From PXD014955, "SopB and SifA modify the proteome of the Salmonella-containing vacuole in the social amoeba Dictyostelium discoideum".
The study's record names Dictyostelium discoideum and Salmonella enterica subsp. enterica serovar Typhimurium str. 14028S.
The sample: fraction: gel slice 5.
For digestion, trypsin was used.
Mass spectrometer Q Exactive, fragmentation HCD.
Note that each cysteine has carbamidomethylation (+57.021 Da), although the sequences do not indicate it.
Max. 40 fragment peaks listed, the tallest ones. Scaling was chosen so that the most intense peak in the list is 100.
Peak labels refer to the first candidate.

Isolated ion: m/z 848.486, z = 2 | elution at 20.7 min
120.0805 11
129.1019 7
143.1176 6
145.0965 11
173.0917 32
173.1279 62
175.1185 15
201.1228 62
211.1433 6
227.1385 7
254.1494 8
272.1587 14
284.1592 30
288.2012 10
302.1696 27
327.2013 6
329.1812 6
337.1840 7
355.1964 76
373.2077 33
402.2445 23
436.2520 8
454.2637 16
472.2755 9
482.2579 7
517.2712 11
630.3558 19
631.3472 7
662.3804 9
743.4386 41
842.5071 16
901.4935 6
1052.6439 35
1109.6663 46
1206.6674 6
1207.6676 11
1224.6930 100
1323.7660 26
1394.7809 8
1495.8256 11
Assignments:
175.1185  y1 +R
288.2012  y2 +I
402.2445  y3 +N
517.2712  y4 +D
630.3558  y5 +L
743.4386  y6 +I
842.5071  y7 +V
1052.6439  y9 +PL
1109.6663  y10 +G
1224.6930  y11 +N[Deamidated]
1323.7660  y12 +V
662.3804  y12²⁺
201.1228  b2 +TV
302.1696  b3 +T
373.2077  b4 +A
472.2755  b5 +V
1207.6676  y11-NH3
284.1592  b3-H2O
355.1964  b4-H2O
454.2637  b5-H2O
173.1279  a2
145.0965  int. TA-CO
173.0917  int. TA
211.1433  int. PL
254.1494  int. VTA-H2O
272.1587  int. VTA
Leading candidate: TVTAVN[Deamidated]GPLVILDNIR
Estimated probability: 99%
Next best: none close
Monoisotopic mass: 1694.9567 Da
Share of listed intensity explained: 88%
Cleavages seen: 13 of 15
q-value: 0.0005
Protein: V-type proton ATPase subunit B (vatB, Q76NU1)
Taxon: Dictyostelium discoideum
Measured neutral mass: 1694.957 Da
Residues whose order the peaks leave open: T1-V2, P8-L9